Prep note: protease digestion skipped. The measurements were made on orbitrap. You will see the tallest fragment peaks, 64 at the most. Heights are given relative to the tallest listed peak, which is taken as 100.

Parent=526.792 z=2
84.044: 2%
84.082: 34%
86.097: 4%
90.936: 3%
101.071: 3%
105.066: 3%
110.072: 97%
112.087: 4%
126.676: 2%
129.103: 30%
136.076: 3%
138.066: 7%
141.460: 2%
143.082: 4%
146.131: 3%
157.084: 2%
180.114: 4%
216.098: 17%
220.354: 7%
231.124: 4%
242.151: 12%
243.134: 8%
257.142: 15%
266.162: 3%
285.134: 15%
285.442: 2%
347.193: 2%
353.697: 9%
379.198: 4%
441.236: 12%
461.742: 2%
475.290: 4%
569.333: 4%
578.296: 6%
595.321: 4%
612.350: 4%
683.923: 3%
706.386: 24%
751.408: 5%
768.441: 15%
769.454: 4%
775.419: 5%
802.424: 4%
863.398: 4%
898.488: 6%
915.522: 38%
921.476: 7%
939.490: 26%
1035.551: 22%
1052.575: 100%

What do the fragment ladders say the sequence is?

The precursor, m/z 526.792 with charge state 2+, has neutral mass 1051.569 Da.

y ions read from the C-terminal end; the starting point is water plus a proton (19.018):
y ion 347.193: +328.175 = a gap, left open
y ion 475.290: +128.097 = K
y ion 612.350: +137.060 = H
y ion 768.441: +156.091 = R
y ion 915.522: +147.081 = F
Whole peptide (MH+) minus the last y ion: 137.05 = H

b series, N-terminal end first, starting from the mass of a proton (1.007):
b2 285.134: +284.127 = a gap that may be F + H (this step gives no order)
b3 441.236: +156.102 = R
b4 578.296: +137.060 = H
b5 706.386: +128.090 = K
b7 921.476: +215.090 = a gap that may be N + T, or Q + S (this step gives no order)
Last b ion to whole peptide (MH+, less water): 113.09 = L/I

Reading, N- to C-terminus: HFRHK[215.090 Da]L (unresolved stretches are given as masses). Each L may be isoleucine.

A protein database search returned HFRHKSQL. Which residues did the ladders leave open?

215.090 Da is SQ, whose residues add up to 215.091.
Its calculated mass is 1051.568 Da, and the precursor gives 1051.569.

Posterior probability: 0.99
What each peak is:
imm Q-NH3: 84.04
imm K-NH3: 84.08
imm L/I: 86.10
imm Q: 101.07
imm H: 110.07
imm R-NH3: 112.09
SQ internal: 216.10
y2-H2O: 242.15
y2-NH3: 243.13
a2: 257.14
HK internal: 266.16
b2: 285.13
y3: 347.19
b5++: 353.70
b3: 441.24
y4: 475.29
FRHK internal: 569.33
b4: 578.30
y5-NH3: 595.32
y5: 612.35
b5: 706.39
y6-NH3: 751.41
y6: 768.44
b6-H2O: 775.42
y7-NH3: 898.49
y7: 915.52
b7: 921.48
prec: 1052.58